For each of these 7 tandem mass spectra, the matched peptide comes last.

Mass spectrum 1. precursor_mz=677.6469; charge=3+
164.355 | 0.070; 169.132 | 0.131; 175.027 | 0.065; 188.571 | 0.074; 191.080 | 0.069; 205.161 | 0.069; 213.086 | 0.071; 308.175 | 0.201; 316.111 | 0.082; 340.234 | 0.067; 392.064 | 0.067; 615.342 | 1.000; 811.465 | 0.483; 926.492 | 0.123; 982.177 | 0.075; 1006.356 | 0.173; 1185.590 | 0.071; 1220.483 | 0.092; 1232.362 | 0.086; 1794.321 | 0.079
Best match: GEELM[Oxidation]EDDAVDPVPEITR
Confidence in the match: fairly confident, 90%
Monoisotopic mass: 2029.9150 Da; Precursor error: +1.9 ppm; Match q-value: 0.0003
Identified fragments:
164.355 | 0.070 [n/a]; 169.132 | 0.131 [n/a]; 175.027 | 0.065 [n/a]; 188.571 | 0.074 [n/a]; 191.080 | 0.069 [n/a]; 205.161 | 0.069 [n/a]; 213.086 | 0.071 [internal DP]; 308.175 | 0.201 [y(5)++]; 316.111 | 0.082 [b(3)]; 340.234 | 0.067 [n/a]; 392.064 | 0.067 [n/a]; 615.342 | 1.000 [y(5)]; 811.465 | 0.483 [y(7)]; 926.492 | 0.123 [y(8)]; 982.177 | 0.075 [n/a]; 1006.356 | 0.173 [b(9)]; 1185.590 | 0.071 [n/a]; 1220.483 | 0.092 [n/a]; 1232.362 | 0.086 [n/a]; 1794.321 | 0.079 [n/a]

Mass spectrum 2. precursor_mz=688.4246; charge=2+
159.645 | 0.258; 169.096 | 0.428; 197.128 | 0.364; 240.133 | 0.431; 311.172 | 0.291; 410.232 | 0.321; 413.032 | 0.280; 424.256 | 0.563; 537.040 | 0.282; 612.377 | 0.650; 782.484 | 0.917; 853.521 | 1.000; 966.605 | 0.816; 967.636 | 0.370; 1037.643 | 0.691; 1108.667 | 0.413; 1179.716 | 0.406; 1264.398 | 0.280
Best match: VPAAALAGLPNLLR
Confidence in the match: confident, 99%
Monoisotopic mass: 1374.8347 Da; Precursor error: -0.1 ppm; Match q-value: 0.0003
Identified fragments:
159.645 | 0.258 [n/a]; 169.096 | 0.428 [internal PA]; 197.128 | 0.364 [b(2)]; 240.133 | 0.431 [internal PAA]; 311.172 | 0.291 [internal PAAA]; 410.232 | 0.321 [n/a]; 413.032 | 0.280 [n/a]; 424.256 | 0.563 [internal PAAAL]; 537.040 | 0.282 [n/a]; 612.377 | 0.650 [y(5)]; 782.484 | 0.917 [y(7)]; 853.521 | 1.000 [y(8)]; 966.605 | 0.816 [y(9)]; 967.636 | 0.370 [n/a]; 1037.643 | 0.691 [y(10)]; 1108.667 | 0.413 [n/a]; 1179.716 | 0.406 [y(12)]; 1264.398 | 0.280 [n/a]

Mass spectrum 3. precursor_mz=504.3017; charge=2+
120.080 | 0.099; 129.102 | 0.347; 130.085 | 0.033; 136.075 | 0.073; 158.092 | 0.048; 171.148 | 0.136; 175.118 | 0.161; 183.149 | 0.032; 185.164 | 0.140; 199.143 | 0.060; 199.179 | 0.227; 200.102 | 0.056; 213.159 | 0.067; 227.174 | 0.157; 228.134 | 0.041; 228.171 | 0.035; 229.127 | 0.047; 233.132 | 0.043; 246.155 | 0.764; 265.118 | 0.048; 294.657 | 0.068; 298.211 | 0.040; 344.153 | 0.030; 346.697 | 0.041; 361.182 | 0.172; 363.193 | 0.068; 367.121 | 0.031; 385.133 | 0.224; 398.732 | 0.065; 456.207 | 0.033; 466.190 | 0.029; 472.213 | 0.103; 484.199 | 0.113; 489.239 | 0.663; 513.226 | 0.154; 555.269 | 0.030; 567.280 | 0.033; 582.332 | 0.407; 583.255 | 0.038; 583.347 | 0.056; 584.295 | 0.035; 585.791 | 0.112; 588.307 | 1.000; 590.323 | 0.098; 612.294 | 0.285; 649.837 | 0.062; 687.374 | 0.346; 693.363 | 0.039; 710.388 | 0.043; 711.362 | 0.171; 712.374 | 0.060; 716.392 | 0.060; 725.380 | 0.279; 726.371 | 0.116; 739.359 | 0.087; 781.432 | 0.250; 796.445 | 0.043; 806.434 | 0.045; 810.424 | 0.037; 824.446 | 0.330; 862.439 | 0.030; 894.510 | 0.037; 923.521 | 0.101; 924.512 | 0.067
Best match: LLAQPNPVR
Confidence in the match: confident, 99%
Monoisotopic mass: 1006.5924 Da; Precursor error: -3.5 ppm; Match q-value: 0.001
Identified fragments:
120.080 | 0.099 [n/a]; 129.102 | 0.347 [n/a]; 130.085 | 0.033 [n/a]; 136.075 | 0.073 [n/a]; 158.092 | 0.048 [y(1)-NH3]; 171.148 | 0.136 [n/a]; 175.118 | 0.161 [y(1)]; 183.149 | 0.032 [n/a]; 185.164 | 0.140 [n/a]; 199.143 | 0.060 [n/a]; 199.179 | 0.227 [a(2)]; 200.102 | 0.056 [n/a]; 213.159 | 0.067 [n/a]; 227.174 | 0.157 [b(2)]; 228.134 | 0.041 [n/a]; 228.171 | 0.035 [n/a]; 229.127 | 0.047 [n/a]; 233.132 | 0.043 [n/a]; 246.155 | 0.764 [n/a]; 265.118 | 0.048 [n/a]; 294.657 | 0.068 [n/a]; 298.211 | 0.040 [b(3)]; 344.153 | 0.030 [n/a]; 346.697 | 0.041 [n/a]; 361.182 | 0.172 [n/a]; 363.193 | 0.068 [n/a]; 367.121 | 0.031 [n/a]; 385.133 | 0.224 [n/a]; 398.732 | 0.065 [n/a]; 456.207 | 0.033 [n/a]; 466.190 | 0.029 [n/a]; 472.213 | 0.103 [n/a]; 484.199 | 0.113 [n/a]; 489.239 | 0.663 [n/a]; 513.226 | 0.154 [n/a]; 555.269 | 0.030 [n/a]; 567.280 | 0.033 [n/a]; 582.332 | 0.407 [y(5)]; 583.255 | 0.038 [n/a]; 583.347 | 0.056 [n/a]; 584.295 | 0.035 [n/a]; 585.791 | 0.112 [n/a]; 588.307 | 1.000 [n/a]; 590.323 | 0.098 [n/a]; 612.294 | 0.285 [n/a]; 649.837 | 0.062 [n/a]; 687.374 | 0.346 [n/a]; 693.363 | 0.039 [y(6)-NH3]; 710.388 | 0.043 [y(6)]; 711.362 | 0.171 [n/a]; 712.374 | 0.060 [n/a]; 716.392 | 0.060 [n/a]; 725.380 | 0.279 [n/a]; 726.371 | 0.116 [n/a]; 739.359 | 0.087 [n/a]; 781.432 | 0.250 [y(7)]; 796.445 | 0.043 [n/a]; 806.434 | 0.045 [n/a]; 810.424 | 0.037 [n/a]; 824.446 | 0.330 [n/a]; 862.439 | 0.030 [n/a]; 894.510 | 0.037 [y(8)]; 923.521 | 0.101 [n/a]; 924.512 | 0.067 [n/a]

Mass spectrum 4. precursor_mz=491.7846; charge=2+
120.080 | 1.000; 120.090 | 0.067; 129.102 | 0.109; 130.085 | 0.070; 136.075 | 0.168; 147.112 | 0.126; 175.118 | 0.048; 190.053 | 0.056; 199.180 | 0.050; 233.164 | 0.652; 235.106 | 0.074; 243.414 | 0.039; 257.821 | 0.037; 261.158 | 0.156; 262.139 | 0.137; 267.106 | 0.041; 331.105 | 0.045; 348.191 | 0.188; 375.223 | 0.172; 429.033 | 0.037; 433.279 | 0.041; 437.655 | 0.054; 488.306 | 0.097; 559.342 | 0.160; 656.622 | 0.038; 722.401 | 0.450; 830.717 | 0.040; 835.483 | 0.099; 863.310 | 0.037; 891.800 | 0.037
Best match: FLYAIIDK
Confidence in the match: confident, 99%
Monoisotopic mass: 981.5535 Da; Precursor error: +1.1 ppm; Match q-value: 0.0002
Identified fragments:
120.080 | 1.000 [imm F]; 120.090 | 0.067 [n/a]; 129.102 | 0.109 [y(1)-H2O]; 130.085 | 0.070 [y(1)-NH3]; 136.075 | 0.168 [imm Y]; 147.112 | 0.126 [y(1)]; 175.118 | 0.048 [n/a]; 190.053 | 0.056 [n/a]; 199.180 | 0.050 [n/a]; 233.164 | 0.652 [a(2)]; 235.106 | 0.074 [internal YA]; 243.414 | 0.039 [n/a]; 257.821 | 0.037 [n/a]; 261.158 | 0.156 [b(2)]; 262.139 | 0.137 [y(2)]; 267.106 | 0.041 [n/a]; 331.105 | 0.045 [n/a]; 348.191 | 0.188 [internal LYA]; 375.223 | 0.172 [y(3)]; 429.033 | 0.037 [n/a]; 433.279 | 0.041 [n/a]; 437.655 | 0.054 [n/a]; 488.306 | 0.097 [y(4)]; 559.342 | 0.160 [y(5)]; 656.622 | 0.038 [n/a]; 722.401 | 0.450 [y(6)]; 830.717 | 0.040 [n/a]; 835.483 | 0.099 [y(7)]; 863.310 | 0.037 [n/a]; 891.800 | 0.037 [n/a]

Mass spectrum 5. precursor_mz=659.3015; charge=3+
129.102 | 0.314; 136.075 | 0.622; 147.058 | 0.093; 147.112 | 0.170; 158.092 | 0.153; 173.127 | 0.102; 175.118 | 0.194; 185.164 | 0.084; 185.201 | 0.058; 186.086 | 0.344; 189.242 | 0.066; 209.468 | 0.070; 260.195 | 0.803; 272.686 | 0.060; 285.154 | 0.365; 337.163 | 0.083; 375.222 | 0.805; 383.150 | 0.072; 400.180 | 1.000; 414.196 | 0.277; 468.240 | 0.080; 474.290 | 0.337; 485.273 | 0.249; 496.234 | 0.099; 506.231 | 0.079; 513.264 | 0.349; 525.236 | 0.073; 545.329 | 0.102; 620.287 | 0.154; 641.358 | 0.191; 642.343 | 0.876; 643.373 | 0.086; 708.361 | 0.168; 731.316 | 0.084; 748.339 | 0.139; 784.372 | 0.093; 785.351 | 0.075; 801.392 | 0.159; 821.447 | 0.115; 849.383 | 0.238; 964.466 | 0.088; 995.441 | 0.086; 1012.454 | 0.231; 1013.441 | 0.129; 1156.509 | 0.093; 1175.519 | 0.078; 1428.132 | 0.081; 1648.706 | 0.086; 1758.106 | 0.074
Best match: KMADLNQYYTQNAEMR
Confidence in the match: fairly confident, 90%
Monoisotopic mass: 1974.8928 Da; Precursor error: -5.1 ppm; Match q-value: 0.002
Identified fragments:
129.102 | 0.314 [n/a]; 136.075 | 0.622 [imm Y]; 147.058 | 0.093 [n/a]; 147.112 | 0.170 [n/a]; 158.092 | 0.153 [y(1)-NH3]; 173.127 | 0.102 [n/a]; 175.118 | 0.194 [y(1)]; 185.164 | 0.084 [n/a]; 185.201 | 0.058 [n/a]; 186.086 | 0.344 [n/a]; 189.242 | 0.066 [n/a]; 209.468 | 0.070 [n/a]; 260.195 | 0.803 [n/a]; 272.686 | 0.060 [n/a]; 285.154 | 0.365 [n/a]; 337.163 | 0.083 [n/a]; 375.222 | 0.805 [n/a]; 383.150 | 0.072 [n/a]; 400.180 | 1.000 [n/a]; 414.196 | 0.277 [internal ADLN]; 468.240 | 0.080 [n/a]; 474.290 | 0.337 [n/a]; 485.273 | 0.249 [n/a]; 496.234 | 0.099 [n/a]; 506.231 | 0.079 [y(4)]; 513.264 | 0.349 [n/a]; 525.236 | 0.073 [n/a]; 545.329 | 0.102 [n/a]; 620.287 | 0.154 [y(5)]; 641.358 | 0.191 [n/a]; 642.343 | 0.876 [n/a]; 643.373 | 0.086 [n/a]; 708.361 | 0.168 [n/a]; 731.316 | 0.084 [y(6)-NH3]; 748.339 | 0.139 [y(6)]; 784.372 | 0.093 [b(7)-NH3]; 785.351 | 0.075 [n/a]; 801.392 | 0.159 [b(7)]; 821.447 | 0.115 [n/a]; 849.383 | 0.238 [y(7)]; 964.466 | 0.088 [b(8)]; 995.441 | 0.086 [y(8)-NH3]; 1012.454 | 0.231 [y(8)]; 1013.441 | 0.129 [n/a]; 1156.509 | 0.093 [n/a]; 1175.519 | 0.078 [y(9)]; 1428.132 | 0.081 [n/a]; 1648.706 | 0.086 [n/a]; 1758.106 | 0.074 [n/a]

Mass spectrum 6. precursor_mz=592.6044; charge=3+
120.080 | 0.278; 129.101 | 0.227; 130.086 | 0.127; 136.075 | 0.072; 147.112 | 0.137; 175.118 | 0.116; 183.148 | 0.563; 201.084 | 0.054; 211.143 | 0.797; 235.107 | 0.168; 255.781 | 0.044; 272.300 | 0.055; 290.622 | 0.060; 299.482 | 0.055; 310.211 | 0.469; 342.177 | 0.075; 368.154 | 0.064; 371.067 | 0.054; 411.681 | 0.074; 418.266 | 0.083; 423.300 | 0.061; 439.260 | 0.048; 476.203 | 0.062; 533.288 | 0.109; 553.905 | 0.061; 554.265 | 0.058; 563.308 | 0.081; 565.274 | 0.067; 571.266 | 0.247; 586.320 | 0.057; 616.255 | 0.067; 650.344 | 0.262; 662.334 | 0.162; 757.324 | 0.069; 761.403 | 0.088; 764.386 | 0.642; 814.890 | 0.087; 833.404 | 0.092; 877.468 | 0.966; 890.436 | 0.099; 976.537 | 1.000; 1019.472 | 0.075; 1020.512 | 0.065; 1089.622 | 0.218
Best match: M[Oxidation]ETEHLEEVEDSLAK
Confidence in the match: fairly confident, 90%
Monoisotopic mass: 1774.7931 Da; Precursor error: -1.0 ppm; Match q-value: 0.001
Identified fragments:
120.080 | 0.278 [n/a]; 129.101 | 0.227 [y(1)-H2O]; 130.086 | 0.127 [y(1)-NH3]; 136.075 | 0.072 [n/a]; 147.112 | 0.137 [y(1)]; 175.118 | 0.116 [n/a]; 183.148 | 0.563 [n/a]; 201.084 | 0.054 [n/a]; 211.143 | 0.797 [n/a]; 235.107 | 0.168 [n/a]; 255.781 | 0.044 [n/a]; 272.300 | 0.055 [n/a]; 290.622 | 0.060 [n/a]; 299.482 | 0.055 [n/a]; 310.211 | 0.469 [n/a]; 342.177 | 0.075 [n/a]; 368.154 | 0.064 [n/a]; 371.067 | 0.054 [n/a]; 411.681 | 0.074 [n/a]; 418.266 | 0.083 [y(4)]; 423.300 | 0.061 [n/a]; 439.260 | 0.048 [n/a]; 476.203 | 0.062 [n/a]; 533.288 | 0.109 [y(5)]; 553.905 | 0.061 [n/a]; 554.265 | 0.058 [n/a]; 563.308 | 0.081 [n/a]; 565.274 | 0.067 [n/a]; 571.266 | 0.247 [n/a]; 586.320 | 0.057 [n/a]; 616.255 | 0.067 [n/a]; 650.344 | 0.262 [n/a]; 662.334 | 0.162 [y(6)]; 757.324 | 0.069 [b(6)]; 761.403 | 0.088 [y(7)]; 764.386 | 0.642 [n/a]; 814.890 | 0.087 [y(14)++]; 833.404 | 0.092 [n/a]; 877.468 | 0.966 [n/a]; 890.436 | 0.099 [y(8)]; 976.537 | 1.000 [n/a]; 1019.472 | 0.075 [y(9)]; 1020.512 | 0.065 [n/a]; 1089.622 | 0.218 [n/a]

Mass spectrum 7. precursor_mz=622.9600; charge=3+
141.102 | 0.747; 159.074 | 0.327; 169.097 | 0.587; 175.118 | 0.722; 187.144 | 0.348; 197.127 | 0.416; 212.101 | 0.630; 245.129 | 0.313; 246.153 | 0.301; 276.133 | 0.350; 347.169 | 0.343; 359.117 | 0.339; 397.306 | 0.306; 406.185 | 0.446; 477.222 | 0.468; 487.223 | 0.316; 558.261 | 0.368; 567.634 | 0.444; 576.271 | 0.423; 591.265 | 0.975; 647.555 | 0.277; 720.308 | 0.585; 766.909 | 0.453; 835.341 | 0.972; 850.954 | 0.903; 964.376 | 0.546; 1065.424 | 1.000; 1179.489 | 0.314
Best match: ASAAGFAILTEDENAC[Carbamidomethyl]AR
Confidence in the match: confident, 99%
Monoisotopic mass: 1865.8578 Da; Precursor error: +0.2 ppm; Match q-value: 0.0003
Identified fragments:
141.102 | 0.747 [n/a]; 159.074 | 0.327 [b(2)]; 169.097 | 0.587 [n/a]; 175.118 | 0.722 [y(1)]; 187.144 | 0.348 [n/a]; 197.127 | 0.416 [n/a]; 212.101 | 0.630 [b(3)-H2O]; 245.129 | 0.313 [n/a]; 246.153 | 0.301 [y(2)]; 276.133 | 0.350 [internal AGF]; 347.169 | 0.343 [internal AAGF]; 359.117 | 0.339 [internal DEN]; 397.306 | 0.306 [n/a]; 406.185 | 0.446 [y(3)]; 477.222 | 0.468 [y(4)]; 487.223 | 0.316 [b(6)-H2O]; 558.261 | 0.368 [b(7)-H2O]; 567.634 | 0.444 [n/a]; 576.271 | 0.423 [b(7)]; 591.265 | 0.975 [y(5)]; 647.555 | 0.277 [n/a]; 720.308 | 0.585 [y(6)]; 766.909 | 0.453 [n/a]; 835.341 | 0.972 [y(7)]; 850.954 | 0.903 [n/a]; 964.376 | 0.546 [y(8)]; 1065.424 | 1.000 [y(9)]; 1179.489 | 0.314 [n/a]

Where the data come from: Sample species: Caenorhabditis elegans. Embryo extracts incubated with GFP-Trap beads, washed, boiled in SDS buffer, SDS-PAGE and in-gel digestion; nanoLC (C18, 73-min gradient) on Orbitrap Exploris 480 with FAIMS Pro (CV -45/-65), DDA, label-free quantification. Sample conditions: material: embryos; treatment: heat stress (26 °C); extract: GFP-Trap immunoprecipitation. The proteins underwent trypsin digestion. Recorded with HCD fragmentation (instrument: Orbitrap Exploris 480).